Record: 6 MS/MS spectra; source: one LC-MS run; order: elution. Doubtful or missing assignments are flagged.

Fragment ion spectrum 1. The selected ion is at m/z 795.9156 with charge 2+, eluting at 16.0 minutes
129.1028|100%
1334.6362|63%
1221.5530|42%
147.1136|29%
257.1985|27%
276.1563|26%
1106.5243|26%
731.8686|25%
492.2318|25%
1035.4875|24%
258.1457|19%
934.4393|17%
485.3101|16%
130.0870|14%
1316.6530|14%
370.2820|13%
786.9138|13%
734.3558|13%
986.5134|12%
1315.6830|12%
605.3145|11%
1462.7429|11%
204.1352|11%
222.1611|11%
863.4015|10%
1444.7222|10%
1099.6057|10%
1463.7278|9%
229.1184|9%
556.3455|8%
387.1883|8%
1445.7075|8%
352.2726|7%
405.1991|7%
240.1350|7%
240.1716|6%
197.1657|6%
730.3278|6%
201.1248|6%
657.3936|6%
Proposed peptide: KKLDATAEELSEEK (prob. 99%)
Labelled peaks: 147.11 -> y1 | 276.16 -> y2 | 405.20 -> y3 | 492.23 -> y4 | 605.31 -> y5 | 734.36 -> y6 | 863.40 -> y7 | 934.44 -> y8 | 1035.49 -> y9 | 1106.52 -> y10 | 1221.55 -> y11 | 1334.64 -> y12 | 1462.74 -> y13 | 731.87 -> y13^2 | 257.20 -> b2 | 370.28 -> b3 | 485.31 -> b4 | 556.35 -> b5 | 657.39 -> b6 | 986.51 -> b9 | 1099.61 -> b10 | 1315.68 -> b12 | 1444.72 -> b13 | 129.10 -> y1-H2O | 130.09 -> y1-NH3 | 258.15 -> y2-H2O | 387.19 -> y3-H2O | 1445.71 -> y13-NH3 | 240.17 -> b2-NH3 | 352.27 -> b3-H2O | 786.91 -> precursor-H2O^2 | 201.12 -> int. LS | 229.12 -> int. LD

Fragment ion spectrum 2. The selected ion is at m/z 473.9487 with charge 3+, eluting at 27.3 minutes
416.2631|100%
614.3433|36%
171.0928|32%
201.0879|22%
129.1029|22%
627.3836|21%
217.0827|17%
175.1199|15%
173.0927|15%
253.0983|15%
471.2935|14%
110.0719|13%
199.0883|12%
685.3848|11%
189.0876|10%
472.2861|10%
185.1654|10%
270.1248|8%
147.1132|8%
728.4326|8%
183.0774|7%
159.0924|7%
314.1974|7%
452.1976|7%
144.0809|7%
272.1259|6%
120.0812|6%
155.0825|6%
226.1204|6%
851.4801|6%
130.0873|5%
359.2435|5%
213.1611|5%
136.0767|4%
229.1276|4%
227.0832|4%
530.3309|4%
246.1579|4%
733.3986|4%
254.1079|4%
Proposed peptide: KLDVLAATHPNLK (prob. 90%)
Labelled peaks: 147.11 -> y1 | 471.29 -> y4 | 851.48 -> y8 | 129.10 -> y1-H2O | 130.09 -> y1-NH3 | 110.07 -> immonium H

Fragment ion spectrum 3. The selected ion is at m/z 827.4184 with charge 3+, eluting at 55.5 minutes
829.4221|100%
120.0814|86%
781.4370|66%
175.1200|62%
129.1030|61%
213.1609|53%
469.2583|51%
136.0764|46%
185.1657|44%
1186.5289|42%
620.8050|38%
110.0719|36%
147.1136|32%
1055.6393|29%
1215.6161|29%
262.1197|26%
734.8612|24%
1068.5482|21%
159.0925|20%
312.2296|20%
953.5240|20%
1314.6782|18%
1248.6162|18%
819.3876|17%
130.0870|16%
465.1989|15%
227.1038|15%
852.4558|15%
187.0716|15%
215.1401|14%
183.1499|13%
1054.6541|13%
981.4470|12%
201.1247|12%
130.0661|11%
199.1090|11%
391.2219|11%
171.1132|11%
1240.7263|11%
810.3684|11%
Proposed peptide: LVQTM[Oxidation]DYSVIVFDTAPTGHTLR (prob. 90%)
Labelled peaks: 175.12 -> y1 | 781.44 -> y7 | 391.22 -> y7^2 | 953.52 -> y9 | 1068.55 -> y10 | 1215.62 -> y11 | 1314.68 -> y12 | 213.16 -> b2 | 1248.62 -> b11-NH3 | 185.17 -> a2 | 171.11 -> int. PT-CO | 199.11 -> int. PT | 215.14 -> int. TL | 312.23 -> int. VIV | 465.20 -> int. DYSV | 110.07 -> immonium H | 120.08 -> immonium F | 136.08 -> immonium Y

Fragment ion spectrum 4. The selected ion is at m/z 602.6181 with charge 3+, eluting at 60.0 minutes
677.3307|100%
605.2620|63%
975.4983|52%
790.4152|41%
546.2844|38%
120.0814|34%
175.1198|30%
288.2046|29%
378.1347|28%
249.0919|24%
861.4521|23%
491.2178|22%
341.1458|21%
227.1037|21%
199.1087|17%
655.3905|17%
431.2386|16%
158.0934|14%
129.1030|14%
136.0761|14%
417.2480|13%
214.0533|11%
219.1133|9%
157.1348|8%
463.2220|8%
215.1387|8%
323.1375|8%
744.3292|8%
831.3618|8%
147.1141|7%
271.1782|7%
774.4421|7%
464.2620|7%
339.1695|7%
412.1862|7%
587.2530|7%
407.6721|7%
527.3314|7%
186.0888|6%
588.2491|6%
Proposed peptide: TM[Oxidation]EINPENAIMEELR (prob. 99%)
Labelled peaks: 175.12 -> y1 | 288.20 -> y2 | 417.25 -> y3 | 677.33 -> y5 | 339.17 -> y5^2 | 790.42 -> y6 | 861.45 -> y7 | 975.50 -> y8 | 249.09 -> b2 | 378.13 -> b3 | 491.22 -> b4 | 605.26 -> b5 | 831.36 -> b7 | 158.09 -> y1-NH3 | 271.18 -> y2-NH3 | 587.25 -> b5-H2O | 463.22 -> a4 | 186.09 -> int. NA | 199.11 -> int. PE-CO | 227.10 -> int. PE | 323.14 -> int. NPE-H2O | 341.15 -> int. NPE | 412.19 -> int. PENA

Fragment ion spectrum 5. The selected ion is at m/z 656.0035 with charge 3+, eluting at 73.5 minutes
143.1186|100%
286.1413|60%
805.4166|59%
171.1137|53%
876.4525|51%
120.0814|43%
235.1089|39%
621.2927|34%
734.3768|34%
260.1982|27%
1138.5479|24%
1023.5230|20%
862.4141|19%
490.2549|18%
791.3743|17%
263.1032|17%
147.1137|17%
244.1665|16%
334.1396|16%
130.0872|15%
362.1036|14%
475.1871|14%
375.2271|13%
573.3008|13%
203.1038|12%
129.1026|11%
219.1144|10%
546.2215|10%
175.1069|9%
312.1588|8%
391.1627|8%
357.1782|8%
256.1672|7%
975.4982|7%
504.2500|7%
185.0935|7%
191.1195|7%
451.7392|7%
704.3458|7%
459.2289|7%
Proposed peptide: TTLTAALTM[Oxidation]ALASMGNSAPK (prob. 90%)
Labelled peaks: 147.11 -> y1 | 244.17 -> y2 | 573.30 -> y6 | 704.35 -> y7 | 791.37 -> y8 | 862.41 -> y9 | 975.50 -> y10 | 203.10 -> b2 | 129.10 -> y1-H2O | 130.09 -> y1-NH3 | 185.09 -> b2-H2O | 175.11 -> a2
Another precursor seems to contribute: GLDFAALMDDIK/2 at m/z 654.83, with 171.11 -> b2 | 260.20 -> y2 | 286.14 -> b3 | 375.23 -> y3 | 490.25 -> y4 | 504.25 -> b5 | 621.29 -> y5 | 734.38 -> y6 | 805.42 -> y7 | 876.45 -> y8 | 1023.52 -> y9 | 1138.55 -> y10

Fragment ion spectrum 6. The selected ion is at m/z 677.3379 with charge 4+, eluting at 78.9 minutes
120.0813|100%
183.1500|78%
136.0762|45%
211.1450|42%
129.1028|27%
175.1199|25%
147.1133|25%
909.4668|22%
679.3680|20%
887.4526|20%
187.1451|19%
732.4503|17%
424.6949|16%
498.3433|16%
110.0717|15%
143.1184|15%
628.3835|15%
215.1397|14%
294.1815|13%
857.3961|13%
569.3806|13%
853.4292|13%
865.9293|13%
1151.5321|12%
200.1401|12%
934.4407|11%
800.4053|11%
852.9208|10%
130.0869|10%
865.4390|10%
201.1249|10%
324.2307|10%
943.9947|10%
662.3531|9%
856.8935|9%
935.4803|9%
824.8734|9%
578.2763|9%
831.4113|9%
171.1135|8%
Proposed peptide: NLQDIIAILGM[Oxidation]DELSEDDKMTVAR (prob. 50%); NLQDIIAILGMDELSEDDKM[Oxidation]TVAR (prob. 10%)
Labelled peaks for the leading candidate: 175.12 -> y1 | 1151.53 -> y10 | 856.89 -> y15^2 | 824.87 -> y15-CH4SO^2 | 679.37 -> b6-H2O | 200.14 -> a2 | 857.40 -> y15^2 iso1

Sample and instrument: Digestion protease: trypsin. Note that fragmentation was by HCD.